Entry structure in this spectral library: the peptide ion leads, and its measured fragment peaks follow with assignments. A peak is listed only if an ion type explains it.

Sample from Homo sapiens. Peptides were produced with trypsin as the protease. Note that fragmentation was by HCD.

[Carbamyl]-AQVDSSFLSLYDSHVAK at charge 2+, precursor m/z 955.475
BEGIN PEAKS
peak 101.07 I=34 <imm. Q>
peak 110.07 I=100 <imm. H>
peak 115.05 I=25 <b1>
peak 120.08 I=15 <imm. F>
peak 129.10 I=20 <y1-H2O>
peak 130.09 I=13 <y1-NH3>
peak 147.11 I=19 <y1>
peak 200.14 I=11 <y2-H2O>
peak 201.12 I=8 <y2-NH3>
peak 215.11 I=7 <a2>
peak 218.15 I=8 <y2>
peak 225.10 I=12 <b2-H2O>
peak 226.08 I=15 <b2-NH3>
peak 243.11 I=78 <b2>
peak 322.11 I=79 <internal-DSH-H2O>
peak 325.15 I=9 <b3-NH3>
peak 340.12 I=9 <internal-DSH>
peak 342.18 I=24 <b3>
peak 343.16 I=19 <internal-QVD>
peak 454.28 I=14 <y4>
peak 457.20 I=13 <b4>
peak 541.31 I=22 <y5>
peak 656.34 I=9 <y6>
peak 802.37 I=8 <y7-NH3>
peak 819.40 I=12 <y7>
peak 932.48 I=9 <y8>
peak 1019.51 I=18 <y9>
peak 1132.60 I=12 <y10>
END PEAKS
Certainty: confident, 99%

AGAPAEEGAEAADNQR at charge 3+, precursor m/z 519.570
BEGIN PEAKS
peak 101.07 I=5 <a2>
peak 102.06 I=36 <imm. E>
peak 115.09 I=10 <internal-AA-CO>
peak 129.07 I=26 <b2>
peak 141.10 I=6 <internal-AP-CO>
peak 143.08 I=7 <internal-AA>
peak 169.10 I=13 <internal-AP>
peak 173.09 I=9 <internal-AE-CO>
peak 175.12 I=17 <y1>
peak 187.07 I=5 <internal-EG>
peak 200.10 I=18 <b3>
peak 201.09 I=11 <internal-AE>
peak 258.11 I=9 <internal-EGA>
peak 259.09 I=4 <internal-EE>
peak 297.16 I=7 <b4>
peak 298.14 I=24 <internal-PAE>
peak 302.15 I=15 <y5 2+>
peak 303.18 I=7 <y2>
peak 337.66 I=9 <y6 2+>
peak 368.19 I=6 <b5>
peak 387.15 I=7 <internal-AEEG>
peak 400.19 I=4 <y3-NH3>
peak 417.22 I=38 <y3>
peak 427.18 I=14 <internal-PAEE>
peak 484.20 I=12 <internal-PAEEG>
peak 497.24 I=13 <b6>
peak 515.22 I=5 <y4-NH3>
peak 532.25 I=91 <y4>
peak 555.24 I=19 <internal-PAEEGA>
peak 603.28 I=100 <y5>
peak 608.27 I=4 <b7-H2O>
peak 626.28 I=12 <b7>
peak 657.29 I=5 <y6-NH3>
peak 665.29 I=6 <b8-H2O>
peak 670.30 I=5 <y13-H2O 2+>
peak 674.32 I=88 <y6>
peak 679.30 I=18 <y13 2+>
peak 683.30 I=25 <b8>
peak 736.33 I=5 <b9-H2O>
peak 754.34 I=20 <b9>
peak 785.35 I=14 <y7-H2O>
peak 803.37 I=36 <y7>
peak 865.37 I=5 <b10-H2O>
peak 874.40 I=7 <y8>
peak 883.38 I=24 <b10>
peak 931.42 I=16 <y9>
peak 954.42 I=5 <b11>
peak 1060.46 I=7 <y10>
END PEAKS
Certainty: confident, 99%

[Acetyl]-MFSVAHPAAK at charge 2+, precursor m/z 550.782
BEGIN PEAKS
peak 104.05 I=5 <imm. M>
peak 110.07 I=20 <imm. H>
peak 120.08 I=100 <imm. F>
peak 129.10 I=28 <y1-H2O>
peak 130.09 I=10 <y1-NH3>
peak 141.10 I=4 <internal-PA-CO>
peak 143.12 I=4 <internal-VA-CO>
peak 146.06 I=4 <a1>
peak 147.11 I=14 <y1>
peak 159.11 I=3 <internal-SV-CO>
peak 169.10 I=5 <internal-PA>
peak 171.11 I=2 <internal-VA>
peak 174.06 I=3 <b1>
peak 187.11 I=2 <internal-SV>
peak 200.14 I=2 <y2-H2O>
peak 201.12 I=5 <y2-NH3>
peak 218.15 I=6 <y2>
peak 240.13 I=7 <internal-PAA>
peak 258.14 I=5 <internal-SVA>
peak 289.19 I=4 <y3>
peak 321.13 I=4 <b2>
peak 386.24 I=22 <y4>
peak 390.15 I=6 <b3-H2O>
peak 395.20 I=4 <internal-SVAH>
peak 594.34 I=7 <y6>
peak 693.40 I=2 <y7>
peak 780.44 I=6 <y8>
END PEAKS
Certainty: confident, 99%

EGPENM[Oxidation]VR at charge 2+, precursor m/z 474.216
BEGIN PEAKS
peak 155.08 I=4 <internal-GP>
peak 159.08 I=2 <a2>
peak 169.06 I=11 <b2-H2O>
peak 175.12 I=38 <y1>
peak 199.11 I=15 <internal-PE-CO>
peak 227.10 I=32 <internal-PE>
peak 266.11 I=22 <b3-H2O>
peak 274.19 I=22 <y2>
peak 284.13 I=2 <b3>
peak 323.14 I=6 <internal-PEN-H2O>
peak 341.14 I=4 <internal-PEN>
peak 349.19 I=12 <y6-CH4SO 2+>
peak 357.23 I=9 <y3-CH4SO>
peak 372.18 I=35 <y6-H2O 2+>
peak 381.18 I=100 <y6 2+>
peak 395.16 I=8 <b4-H2O>
peak 401.18 I=3 <y7-NH3 2+>
peak 409.69 I=12 <y7 2+>
peak 421.22 I=36 <y3>
peak 471.27 I=32 <y4-CH4SO>
peak 518.24 I=3 <y4-NH3>
peak 535.27 I=68 <y4>
peak 600.31 I=13 <y5-CH4SO>
peak 646.30 I=24 <y5-H2O>
peak 656.24 I=7 <b6-H2O>
peak 697.37 I=9 <y6-CH4SO>
peak 761.36 I=20 <y6>
peak 818.38 I=2 <y7>
END PEAKS
Certainty: confident, 99%